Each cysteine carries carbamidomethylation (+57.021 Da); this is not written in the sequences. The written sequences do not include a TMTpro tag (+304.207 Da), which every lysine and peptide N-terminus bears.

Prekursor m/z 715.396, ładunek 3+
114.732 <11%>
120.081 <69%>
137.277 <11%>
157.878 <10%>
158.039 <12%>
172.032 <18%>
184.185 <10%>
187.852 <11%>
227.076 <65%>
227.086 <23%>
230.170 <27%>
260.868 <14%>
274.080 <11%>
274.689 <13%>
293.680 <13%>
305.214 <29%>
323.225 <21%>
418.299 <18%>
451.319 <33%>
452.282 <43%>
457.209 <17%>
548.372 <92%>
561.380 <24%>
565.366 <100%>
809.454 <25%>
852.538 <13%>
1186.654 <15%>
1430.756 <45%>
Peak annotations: 451.319 y1, 548.372 y2, 274.689 y2++, 452.282 b1, 565.366 b2, 809.454 b4, 120.081 Imm-F, 305.214 intact tag
Likeliest peptide: FLPM[Oxidation]FLSDNPNPK
ID confidence: probable, 90%
Other candidates: none
Mods: oxidation on M4
Monoisotopic mass: 2143.1633 Da
Explained intensity: 51%
Order not fixed by the main ion series: P3-M4, F5-N11

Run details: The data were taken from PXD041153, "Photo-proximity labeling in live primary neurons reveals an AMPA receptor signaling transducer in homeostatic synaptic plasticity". The sample was prepared from Rattus norvegicus. Conditions of this sample: material: primary neurons. The proteins had been digested by trypsin. The instrument used was Orbitrap Exploris 480. Fragment peaks have been charge-reduced to 1+ wherever their charge could be determined.